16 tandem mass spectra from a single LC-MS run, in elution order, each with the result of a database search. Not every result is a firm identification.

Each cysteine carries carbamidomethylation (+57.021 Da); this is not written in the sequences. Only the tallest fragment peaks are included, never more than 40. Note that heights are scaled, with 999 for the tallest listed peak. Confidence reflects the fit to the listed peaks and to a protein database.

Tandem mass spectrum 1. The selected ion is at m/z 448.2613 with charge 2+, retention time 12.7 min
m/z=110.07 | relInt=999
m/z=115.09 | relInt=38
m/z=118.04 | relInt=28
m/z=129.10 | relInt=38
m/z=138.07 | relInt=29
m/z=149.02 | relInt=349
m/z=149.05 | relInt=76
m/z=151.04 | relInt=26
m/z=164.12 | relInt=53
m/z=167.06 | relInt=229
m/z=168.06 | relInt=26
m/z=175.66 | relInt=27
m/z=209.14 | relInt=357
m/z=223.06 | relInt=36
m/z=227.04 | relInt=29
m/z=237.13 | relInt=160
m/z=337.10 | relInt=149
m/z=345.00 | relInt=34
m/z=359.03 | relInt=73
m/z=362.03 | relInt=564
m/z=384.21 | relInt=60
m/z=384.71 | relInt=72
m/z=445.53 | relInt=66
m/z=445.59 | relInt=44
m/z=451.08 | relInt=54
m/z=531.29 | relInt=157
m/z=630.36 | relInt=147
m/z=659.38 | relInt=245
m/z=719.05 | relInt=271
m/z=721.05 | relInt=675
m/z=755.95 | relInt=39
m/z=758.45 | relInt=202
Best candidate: HVENLRK, probability 30%
Peak labels:
110.07	imm(H)
209.14	a2
659.38	y5
758.45	y6
237.13	b2
129.10	y1-H2O

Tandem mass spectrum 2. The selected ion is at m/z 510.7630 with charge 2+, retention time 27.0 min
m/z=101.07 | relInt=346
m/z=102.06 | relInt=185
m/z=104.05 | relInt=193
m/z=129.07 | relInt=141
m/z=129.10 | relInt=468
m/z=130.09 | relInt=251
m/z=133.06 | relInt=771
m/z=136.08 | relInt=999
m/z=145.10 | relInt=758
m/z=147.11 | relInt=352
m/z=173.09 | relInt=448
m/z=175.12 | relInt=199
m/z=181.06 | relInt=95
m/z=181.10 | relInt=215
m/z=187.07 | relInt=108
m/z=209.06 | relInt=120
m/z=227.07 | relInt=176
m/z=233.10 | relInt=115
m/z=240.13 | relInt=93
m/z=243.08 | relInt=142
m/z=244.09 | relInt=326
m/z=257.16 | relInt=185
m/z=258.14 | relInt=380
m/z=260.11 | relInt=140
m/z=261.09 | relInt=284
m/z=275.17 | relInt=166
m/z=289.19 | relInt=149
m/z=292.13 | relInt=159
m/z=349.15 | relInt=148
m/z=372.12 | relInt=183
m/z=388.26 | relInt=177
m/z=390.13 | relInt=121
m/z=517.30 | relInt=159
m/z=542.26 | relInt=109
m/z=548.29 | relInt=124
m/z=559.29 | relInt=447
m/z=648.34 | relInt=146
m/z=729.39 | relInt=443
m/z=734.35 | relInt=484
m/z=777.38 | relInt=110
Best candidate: YQGLPASER, probability 55%
Peak labels:
136.08	imm(Y)
559.29	b5
729.39	y7
101.07	imm(Q)
175.12	y1
102.06	imm(E)
292.13	b2
349.15	b3

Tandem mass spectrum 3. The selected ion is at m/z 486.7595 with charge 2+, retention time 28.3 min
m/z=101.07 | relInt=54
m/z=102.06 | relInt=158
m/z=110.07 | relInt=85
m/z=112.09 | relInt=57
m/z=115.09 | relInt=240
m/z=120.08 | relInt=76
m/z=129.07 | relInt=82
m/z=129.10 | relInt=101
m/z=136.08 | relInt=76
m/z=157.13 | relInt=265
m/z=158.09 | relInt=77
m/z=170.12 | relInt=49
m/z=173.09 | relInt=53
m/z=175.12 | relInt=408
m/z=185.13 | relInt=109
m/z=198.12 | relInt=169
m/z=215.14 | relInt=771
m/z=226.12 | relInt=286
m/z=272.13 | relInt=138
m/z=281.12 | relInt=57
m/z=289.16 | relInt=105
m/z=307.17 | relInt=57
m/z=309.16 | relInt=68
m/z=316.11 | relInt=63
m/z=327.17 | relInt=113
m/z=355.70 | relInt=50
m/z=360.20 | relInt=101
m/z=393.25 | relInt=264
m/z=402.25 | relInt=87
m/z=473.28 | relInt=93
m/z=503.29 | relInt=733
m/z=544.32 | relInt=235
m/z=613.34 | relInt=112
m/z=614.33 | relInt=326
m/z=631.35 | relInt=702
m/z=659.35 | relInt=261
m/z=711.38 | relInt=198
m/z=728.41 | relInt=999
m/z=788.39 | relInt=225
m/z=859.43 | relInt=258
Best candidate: LAEDALGQR, probability 95%
Peak labels:
175.12	y1
157.13	a2
659.35	y6
859.43	y8
544.32	y5
788.39	y7
102.06	imm(E)
185.13	b2
360.20	y3
473.28	y4
158.09	y1-NH3
316.11	internal-AED
112.09	imm(R-NH3)
101.07	imm(Q)
Looks chimeric with: ELPQTINR (2+), giving y2 289.16, y3 402.25, y4 503.29, y5 631.35, y6 728.41

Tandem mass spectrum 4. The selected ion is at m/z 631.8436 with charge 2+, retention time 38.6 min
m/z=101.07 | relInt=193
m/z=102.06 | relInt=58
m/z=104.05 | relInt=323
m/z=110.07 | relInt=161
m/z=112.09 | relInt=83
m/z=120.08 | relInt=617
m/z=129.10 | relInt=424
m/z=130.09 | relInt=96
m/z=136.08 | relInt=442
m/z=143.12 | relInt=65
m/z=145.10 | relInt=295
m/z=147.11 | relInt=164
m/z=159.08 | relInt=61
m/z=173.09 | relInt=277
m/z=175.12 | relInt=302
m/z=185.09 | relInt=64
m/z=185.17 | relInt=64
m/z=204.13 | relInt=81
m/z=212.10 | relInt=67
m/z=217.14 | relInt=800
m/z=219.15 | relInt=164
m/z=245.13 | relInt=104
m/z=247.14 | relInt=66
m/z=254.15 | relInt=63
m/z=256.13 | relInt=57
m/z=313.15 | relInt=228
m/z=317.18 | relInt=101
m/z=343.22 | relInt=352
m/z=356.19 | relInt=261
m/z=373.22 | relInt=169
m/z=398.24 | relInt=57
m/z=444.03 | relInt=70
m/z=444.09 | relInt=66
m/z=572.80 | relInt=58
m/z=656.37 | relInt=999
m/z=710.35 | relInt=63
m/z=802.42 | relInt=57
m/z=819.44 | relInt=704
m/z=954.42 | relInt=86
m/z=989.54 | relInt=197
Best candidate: TATGIYPSVPTR, probability 95%
Peak labels:
656.37	y6
819.44	y7
136.08	imm(Y)
175.12	y1
145.10	a2
173.09	b2
356.19	y3-NH3
313.15	b4-H2O
989.54	y9
373.22	y3
112.09	imm(R-NH3)
185.09	internal-PS
159.08	internal-TG
572.80	y11-NH3²⁺
256.13	b3-H2O
802.42	y7-NH3

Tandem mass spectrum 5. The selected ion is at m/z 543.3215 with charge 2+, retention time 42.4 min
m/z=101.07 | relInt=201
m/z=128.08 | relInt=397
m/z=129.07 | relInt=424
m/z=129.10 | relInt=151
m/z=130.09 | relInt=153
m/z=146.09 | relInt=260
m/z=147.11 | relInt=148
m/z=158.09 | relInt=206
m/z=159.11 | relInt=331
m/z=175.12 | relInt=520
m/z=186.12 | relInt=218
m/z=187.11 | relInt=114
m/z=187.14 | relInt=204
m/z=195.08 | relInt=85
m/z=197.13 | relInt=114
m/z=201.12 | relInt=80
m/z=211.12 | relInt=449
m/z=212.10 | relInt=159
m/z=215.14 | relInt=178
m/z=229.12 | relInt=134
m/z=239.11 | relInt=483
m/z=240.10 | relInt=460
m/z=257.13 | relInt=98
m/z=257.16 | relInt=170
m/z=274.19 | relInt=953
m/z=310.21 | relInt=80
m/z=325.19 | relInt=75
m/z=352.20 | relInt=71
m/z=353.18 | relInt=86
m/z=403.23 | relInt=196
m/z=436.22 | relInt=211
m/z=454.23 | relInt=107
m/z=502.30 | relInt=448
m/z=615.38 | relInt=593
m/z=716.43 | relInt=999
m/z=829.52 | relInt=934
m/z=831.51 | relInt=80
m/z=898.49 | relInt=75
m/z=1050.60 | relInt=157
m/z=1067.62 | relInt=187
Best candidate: QQLVLDITR, probability 75%
Peak labels:
716.43	y6
829.52	y7
175.12	y1
239.11	b2-H2O
240.10	b2-NH3
158.09	y1-NH3
101.07	a1
257.13	b2
353.18	b3-NH3
352.20	b3-H2O

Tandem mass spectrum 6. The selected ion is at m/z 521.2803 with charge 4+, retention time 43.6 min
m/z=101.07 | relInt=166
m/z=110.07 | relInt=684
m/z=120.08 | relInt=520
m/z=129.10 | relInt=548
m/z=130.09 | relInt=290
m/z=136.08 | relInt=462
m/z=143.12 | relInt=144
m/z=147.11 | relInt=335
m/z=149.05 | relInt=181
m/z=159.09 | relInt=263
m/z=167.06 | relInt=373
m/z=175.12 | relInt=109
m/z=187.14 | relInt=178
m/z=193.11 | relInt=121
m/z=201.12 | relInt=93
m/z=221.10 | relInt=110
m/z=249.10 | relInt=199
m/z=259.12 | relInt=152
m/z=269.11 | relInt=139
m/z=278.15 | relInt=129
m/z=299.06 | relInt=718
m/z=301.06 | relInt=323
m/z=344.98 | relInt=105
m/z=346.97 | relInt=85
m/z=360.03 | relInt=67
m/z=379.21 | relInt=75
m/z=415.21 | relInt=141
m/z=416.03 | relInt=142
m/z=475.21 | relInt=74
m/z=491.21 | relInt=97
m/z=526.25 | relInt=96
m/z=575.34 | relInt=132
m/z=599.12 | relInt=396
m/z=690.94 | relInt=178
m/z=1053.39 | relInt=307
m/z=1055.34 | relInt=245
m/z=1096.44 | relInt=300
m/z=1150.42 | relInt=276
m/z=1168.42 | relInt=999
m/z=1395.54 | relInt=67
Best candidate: unidentified

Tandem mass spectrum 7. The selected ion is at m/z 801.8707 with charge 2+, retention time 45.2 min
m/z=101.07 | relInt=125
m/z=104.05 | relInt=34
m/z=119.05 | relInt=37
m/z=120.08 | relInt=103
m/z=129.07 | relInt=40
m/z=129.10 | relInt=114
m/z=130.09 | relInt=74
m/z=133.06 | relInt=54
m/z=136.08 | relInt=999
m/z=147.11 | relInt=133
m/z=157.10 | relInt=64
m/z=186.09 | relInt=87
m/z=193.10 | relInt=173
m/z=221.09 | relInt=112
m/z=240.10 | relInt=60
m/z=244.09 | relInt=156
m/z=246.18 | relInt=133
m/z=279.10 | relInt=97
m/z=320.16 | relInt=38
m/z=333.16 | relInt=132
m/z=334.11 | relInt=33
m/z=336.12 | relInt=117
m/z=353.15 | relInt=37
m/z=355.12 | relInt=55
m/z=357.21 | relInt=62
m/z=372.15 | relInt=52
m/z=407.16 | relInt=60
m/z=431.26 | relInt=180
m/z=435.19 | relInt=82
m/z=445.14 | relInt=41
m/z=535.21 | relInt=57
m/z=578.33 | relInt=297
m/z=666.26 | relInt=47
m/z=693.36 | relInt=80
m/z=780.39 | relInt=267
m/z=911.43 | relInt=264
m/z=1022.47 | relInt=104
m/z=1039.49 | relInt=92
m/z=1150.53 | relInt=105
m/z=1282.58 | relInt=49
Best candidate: no reliable match
Some peaks fit a peptide that may have been co-isolated: VGYDQQMSDFGQVK (2+), giving y1 147.11, b2 157.10, y2 246.18, b3 320.16, y4 431.26, b4 435.19, y5 578.33, y6 693.36, y7 780.39, y8 911.43, y9 1039.49, y11 1282.58

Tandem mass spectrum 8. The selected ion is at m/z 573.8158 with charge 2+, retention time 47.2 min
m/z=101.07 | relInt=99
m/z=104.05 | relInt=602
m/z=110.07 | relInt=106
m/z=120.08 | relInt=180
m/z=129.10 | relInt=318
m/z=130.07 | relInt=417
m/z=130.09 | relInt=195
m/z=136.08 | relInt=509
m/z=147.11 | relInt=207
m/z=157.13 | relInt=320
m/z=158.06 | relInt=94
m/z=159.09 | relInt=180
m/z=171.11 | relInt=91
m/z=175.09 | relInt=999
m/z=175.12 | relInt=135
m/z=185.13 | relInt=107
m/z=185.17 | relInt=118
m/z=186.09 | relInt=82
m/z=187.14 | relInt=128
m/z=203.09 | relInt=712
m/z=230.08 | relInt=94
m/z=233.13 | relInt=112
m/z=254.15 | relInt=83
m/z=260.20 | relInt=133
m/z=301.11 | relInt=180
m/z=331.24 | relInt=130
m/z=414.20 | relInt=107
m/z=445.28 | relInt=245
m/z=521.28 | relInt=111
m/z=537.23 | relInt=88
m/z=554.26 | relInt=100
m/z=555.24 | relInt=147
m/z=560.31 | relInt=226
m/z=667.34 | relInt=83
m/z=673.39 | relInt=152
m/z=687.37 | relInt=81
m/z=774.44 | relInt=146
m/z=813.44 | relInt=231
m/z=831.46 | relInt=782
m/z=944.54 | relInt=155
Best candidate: AMIDGLAASGIK, probability 65%
Peak labels:
175.09	a2
831.46	y9
203.09	b2
104.05	imm(M)
157.13	internal-LA-CO
129.10	y1-H2O
147.11	y1
130.09	y1-NH3
944.54	y10
260.20	y2
185.13	internal-LA
171.11	internal-GL

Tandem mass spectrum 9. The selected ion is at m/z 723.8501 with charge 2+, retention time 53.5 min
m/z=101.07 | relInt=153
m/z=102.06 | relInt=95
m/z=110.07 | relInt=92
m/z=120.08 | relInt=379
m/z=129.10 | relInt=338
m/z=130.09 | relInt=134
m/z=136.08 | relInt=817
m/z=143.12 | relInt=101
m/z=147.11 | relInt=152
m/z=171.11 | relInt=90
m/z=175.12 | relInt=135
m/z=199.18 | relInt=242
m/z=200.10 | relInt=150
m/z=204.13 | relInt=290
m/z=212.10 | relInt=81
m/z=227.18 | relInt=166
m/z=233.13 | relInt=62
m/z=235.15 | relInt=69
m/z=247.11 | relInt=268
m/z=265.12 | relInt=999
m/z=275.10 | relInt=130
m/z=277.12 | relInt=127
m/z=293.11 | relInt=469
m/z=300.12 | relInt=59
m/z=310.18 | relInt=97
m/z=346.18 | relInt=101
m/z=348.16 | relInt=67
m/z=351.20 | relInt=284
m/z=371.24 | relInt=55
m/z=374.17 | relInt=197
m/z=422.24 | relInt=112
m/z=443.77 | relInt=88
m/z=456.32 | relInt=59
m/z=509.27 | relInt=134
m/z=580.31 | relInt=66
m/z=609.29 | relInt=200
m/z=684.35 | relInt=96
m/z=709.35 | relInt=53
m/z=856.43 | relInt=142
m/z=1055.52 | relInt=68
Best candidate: unassigned

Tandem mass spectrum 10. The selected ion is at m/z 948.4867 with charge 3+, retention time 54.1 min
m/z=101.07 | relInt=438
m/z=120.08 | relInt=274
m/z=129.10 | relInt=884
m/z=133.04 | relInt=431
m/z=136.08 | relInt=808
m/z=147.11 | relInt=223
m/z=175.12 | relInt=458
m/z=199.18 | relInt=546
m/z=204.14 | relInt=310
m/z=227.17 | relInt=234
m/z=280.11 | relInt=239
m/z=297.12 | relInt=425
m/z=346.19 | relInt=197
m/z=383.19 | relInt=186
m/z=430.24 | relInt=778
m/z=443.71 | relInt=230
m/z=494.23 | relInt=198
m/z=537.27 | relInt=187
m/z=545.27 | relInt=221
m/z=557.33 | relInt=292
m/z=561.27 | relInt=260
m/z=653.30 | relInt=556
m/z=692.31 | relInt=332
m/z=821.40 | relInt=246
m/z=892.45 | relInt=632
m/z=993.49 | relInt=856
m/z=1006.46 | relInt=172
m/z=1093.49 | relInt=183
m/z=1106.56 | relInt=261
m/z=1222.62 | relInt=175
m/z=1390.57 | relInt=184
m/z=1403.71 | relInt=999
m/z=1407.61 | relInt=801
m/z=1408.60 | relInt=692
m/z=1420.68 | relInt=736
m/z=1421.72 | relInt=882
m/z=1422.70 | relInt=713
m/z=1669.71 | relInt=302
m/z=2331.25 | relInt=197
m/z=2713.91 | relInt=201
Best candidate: SKVEIIANNLQLLGGGSGSGQQMNTGNR, probability 60%
Peak labels:
1407.61	y15
175.12	y1
101.07	imm(Q)
692.31	y6
557.33	b5
561.27	y5
494.23	y9-H2O²⁺
346.19	y3
1390.57	y15-NH3

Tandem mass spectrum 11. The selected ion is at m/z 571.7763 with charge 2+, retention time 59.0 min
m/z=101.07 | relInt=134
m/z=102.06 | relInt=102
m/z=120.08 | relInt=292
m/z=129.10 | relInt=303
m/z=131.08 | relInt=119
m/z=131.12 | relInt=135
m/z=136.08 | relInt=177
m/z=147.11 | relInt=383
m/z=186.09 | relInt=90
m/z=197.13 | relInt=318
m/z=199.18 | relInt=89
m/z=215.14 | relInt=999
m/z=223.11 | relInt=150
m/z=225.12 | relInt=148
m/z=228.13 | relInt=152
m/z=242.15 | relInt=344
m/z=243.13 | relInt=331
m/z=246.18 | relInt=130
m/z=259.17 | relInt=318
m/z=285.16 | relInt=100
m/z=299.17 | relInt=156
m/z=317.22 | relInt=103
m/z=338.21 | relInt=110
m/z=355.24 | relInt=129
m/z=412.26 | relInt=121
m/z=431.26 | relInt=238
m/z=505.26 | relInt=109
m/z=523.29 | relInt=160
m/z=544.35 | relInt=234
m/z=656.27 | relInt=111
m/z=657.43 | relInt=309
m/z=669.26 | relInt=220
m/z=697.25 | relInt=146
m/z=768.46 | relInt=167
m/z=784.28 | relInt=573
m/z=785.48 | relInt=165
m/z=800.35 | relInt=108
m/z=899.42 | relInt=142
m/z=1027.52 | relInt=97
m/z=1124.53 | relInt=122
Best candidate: unassigned
Some peaks fit a peptide that may have been co-isolated: ELLQIINAVK (2+), giving y1 147.11, b2 243.13, y2 246.18, y3 317.22, y4 431.26, y5 544.35, y6 657.43, y7 785.48

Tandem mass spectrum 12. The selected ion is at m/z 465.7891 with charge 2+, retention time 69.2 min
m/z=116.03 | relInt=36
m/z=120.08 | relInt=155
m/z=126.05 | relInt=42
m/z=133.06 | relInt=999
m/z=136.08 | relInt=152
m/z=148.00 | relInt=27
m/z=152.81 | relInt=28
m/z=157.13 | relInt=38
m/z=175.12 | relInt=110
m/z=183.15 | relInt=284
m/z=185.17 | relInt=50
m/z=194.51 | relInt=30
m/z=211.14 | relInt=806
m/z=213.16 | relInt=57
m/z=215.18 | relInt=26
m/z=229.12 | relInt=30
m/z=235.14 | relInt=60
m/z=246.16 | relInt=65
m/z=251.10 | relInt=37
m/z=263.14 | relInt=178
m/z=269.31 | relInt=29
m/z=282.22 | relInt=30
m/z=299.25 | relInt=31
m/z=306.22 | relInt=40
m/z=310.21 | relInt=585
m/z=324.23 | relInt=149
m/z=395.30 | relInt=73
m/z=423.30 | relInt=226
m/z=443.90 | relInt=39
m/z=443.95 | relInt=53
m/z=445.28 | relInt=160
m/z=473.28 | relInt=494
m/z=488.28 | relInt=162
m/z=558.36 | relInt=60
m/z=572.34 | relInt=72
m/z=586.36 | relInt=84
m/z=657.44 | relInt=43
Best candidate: none found

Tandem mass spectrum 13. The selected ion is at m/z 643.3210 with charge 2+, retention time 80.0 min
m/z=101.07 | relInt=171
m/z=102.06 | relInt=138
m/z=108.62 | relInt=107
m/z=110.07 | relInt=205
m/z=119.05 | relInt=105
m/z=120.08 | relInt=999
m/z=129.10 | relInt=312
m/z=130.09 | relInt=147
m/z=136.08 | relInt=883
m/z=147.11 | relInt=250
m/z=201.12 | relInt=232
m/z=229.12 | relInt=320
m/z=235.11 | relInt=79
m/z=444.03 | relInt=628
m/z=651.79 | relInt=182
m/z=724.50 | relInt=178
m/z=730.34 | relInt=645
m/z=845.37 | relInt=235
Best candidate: no peptide assigned

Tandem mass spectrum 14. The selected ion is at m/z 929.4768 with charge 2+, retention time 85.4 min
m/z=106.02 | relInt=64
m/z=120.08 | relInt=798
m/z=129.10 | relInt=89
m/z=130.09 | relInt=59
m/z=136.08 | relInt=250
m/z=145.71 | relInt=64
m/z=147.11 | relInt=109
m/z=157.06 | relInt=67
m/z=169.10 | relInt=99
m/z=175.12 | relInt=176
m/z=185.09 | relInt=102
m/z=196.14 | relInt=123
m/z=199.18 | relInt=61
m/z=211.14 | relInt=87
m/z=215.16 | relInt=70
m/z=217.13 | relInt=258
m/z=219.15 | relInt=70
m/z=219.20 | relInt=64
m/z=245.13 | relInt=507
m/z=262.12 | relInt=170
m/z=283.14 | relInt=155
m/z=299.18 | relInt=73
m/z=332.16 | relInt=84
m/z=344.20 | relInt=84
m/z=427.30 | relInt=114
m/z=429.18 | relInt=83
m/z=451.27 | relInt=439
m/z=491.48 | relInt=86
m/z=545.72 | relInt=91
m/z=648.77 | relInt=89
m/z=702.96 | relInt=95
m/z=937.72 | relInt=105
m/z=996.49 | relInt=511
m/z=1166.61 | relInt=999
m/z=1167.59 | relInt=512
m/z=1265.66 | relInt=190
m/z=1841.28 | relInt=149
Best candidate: FNSPFVGISELTDYLR, probability 90%
Peak labels:
1166.61	y10
120.08	imm(F)
996.49	y8
245.13	internal-PF
451.27	y3
217.13	internal-PF-CO
136.08	imm(Y)
175.12	y1
262.12	b2
185.09	internal-SP
344.20	internal-PFV
332.16	internal-SPF
429.18	b4-NH3

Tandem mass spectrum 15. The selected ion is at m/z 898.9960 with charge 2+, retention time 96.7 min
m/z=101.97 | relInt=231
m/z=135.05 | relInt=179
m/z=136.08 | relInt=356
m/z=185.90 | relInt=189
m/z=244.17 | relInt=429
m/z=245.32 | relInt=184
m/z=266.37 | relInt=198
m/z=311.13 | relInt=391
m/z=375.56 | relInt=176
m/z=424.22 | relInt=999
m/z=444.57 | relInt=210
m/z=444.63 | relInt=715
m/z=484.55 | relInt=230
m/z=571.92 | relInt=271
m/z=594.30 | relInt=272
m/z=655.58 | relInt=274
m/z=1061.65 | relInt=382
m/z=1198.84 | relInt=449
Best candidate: [Gln->pyro-Glu]-QAAGLYIEGIAEQLIPK, probability 60%
Peak labels:
424.22	b5
244.17	y2
311.13	b4
136.08	imm(Y)

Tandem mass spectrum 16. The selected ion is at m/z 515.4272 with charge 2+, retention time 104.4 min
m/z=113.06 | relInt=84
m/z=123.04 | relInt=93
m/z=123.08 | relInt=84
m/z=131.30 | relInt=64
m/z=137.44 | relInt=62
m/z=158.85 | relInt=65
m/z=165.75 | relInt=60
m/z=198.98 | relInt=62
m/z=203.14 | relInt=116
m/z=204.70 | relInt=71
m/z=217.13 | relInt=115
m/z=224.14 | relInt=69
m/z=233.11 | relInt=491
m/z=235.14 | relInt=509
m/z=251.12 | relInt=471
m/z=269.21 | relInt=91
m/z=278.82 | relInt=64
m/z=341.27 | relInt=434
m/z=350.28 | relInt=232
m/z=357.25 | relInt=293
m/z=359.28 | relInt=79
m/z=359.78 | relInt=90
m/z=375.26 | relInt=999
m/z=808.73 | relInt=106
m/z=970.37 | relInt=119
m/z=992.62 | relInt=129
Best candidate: not identified

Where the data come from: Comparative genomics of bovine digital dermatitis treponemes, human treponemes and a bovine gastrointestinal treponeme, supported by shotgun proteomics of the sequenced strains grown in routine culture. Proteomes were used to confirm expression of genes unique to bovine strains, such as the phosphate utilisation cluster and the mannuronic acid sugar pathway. Sample conditions: material: cell pellet. The proteins had been digested by trypsin. Instrument | Q Exactive.